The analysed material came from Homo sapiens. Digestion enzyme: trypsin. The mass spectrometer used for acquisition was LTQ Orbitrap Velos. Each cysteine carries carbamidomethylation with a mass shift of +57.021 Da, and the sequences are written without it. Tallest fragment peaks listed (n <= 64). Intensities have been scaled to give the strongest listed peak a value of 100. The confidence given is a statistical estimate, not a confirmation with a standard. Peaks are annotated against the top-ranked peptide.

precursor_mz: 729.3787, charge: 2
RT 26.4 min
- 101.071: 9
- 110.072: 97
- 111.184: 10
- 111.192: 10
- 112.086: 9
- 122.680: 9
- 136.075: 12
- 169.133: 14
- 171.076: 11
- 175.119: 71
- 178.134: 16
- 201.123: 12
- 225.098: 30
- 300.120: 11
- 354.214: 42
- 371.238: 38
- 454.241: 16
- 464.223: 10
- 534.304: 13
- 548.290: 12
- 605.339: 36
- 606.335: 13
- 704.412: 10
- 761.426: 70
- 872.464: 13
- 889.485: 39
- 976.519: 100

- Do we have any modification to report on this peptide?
  The answer is no.

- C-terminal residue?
  Arginine [R].

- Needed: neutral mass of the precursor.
  1456.743 Da; that is (m/z − 1.00728) times 2.

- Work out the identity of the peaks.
  175.119 y1 +R, 371.238 y3 +PV, 534.304 y4 +Y, 605.339 y5 +A, 704.412 y6 +V, 761.426 y7 +G, 889.485 y8 +Q, 976.519 y9 +S, 201.123 b2 +LS, 354.214 y3-NH3, 872.464 y8-NH3, 548.290 y10-H2O++, 464.223 b5-H2O, 225.098 internal SH, 101.071 imm Q, 110.072 imm H, 112.086 imm R-NH3, 136.075 imm Y

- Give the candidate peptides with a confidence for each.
  #1 LSGSHSQGVAYPVR [high]